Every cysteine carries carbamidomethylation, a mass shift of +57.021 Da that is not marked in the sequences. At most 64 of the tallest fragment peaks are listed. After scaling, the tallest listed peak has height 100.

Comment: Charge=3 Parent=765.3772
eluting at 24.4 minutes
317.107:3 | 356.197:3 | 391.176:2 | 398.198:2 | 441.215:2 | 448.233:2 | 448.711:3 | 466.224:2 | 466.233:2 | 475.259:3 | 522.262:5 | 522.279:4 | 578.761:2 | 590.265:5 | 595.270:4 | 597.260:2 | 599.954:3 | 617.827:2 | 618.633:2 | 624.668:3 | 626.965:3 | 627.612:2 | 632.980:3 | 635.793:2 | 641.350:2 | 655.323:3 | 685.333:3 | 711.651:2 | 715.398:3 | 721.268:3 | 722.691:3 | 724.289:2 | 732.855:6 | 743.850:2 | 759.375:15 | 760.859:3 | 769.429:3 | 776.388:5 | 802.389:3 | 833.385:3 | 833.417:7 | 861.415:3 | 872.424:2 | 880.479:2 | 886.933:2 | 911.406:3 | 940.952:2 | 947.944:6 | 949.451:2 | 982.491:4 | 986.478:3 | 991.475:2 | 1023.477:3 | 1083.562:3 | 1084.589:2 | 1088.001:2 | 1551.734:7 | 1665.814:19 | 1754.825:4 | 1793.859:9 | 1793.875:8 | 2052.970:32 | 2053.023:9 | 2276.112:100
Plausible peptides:
  QIASTELSDDGDALIKDPMFK, probability 90%
PTMs: none; Formula: C99H160N24O36S; Theoretical neutral mass: 2293.1148 Da; Precursor mass error: -2.2 ppm; Share of listed intensity explained: 24%; Backbone bonds with an ion: 8 of 20; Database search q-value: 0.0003; Protein match: Pimeloyl-CoA dehydrogenase large subunit (B7Z12_19945, A0A258CSC5); Residues: 85-105; Organism: Caulobacter vibrioides
Identified fragments: {"y19": 2052.970, "precursor-H2O+++": 759.375, "y16": 1793.859, "y14": 1551.734, "y13++": 732.855, "y4": 522.279, "b17-H2O": 1754.825, "y20+++": 722.691, "y11++": 617.827, "y18++": 991.475, "b17++": 886.933}

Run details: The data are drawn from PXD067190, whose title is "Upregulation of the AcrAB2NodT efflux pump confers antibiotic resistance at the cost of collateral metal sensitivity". The sample was prepared from Caulobacter vibrioides. Peptides were produced with trypsin as the protease. The peptides were measured on timsTOF Pro.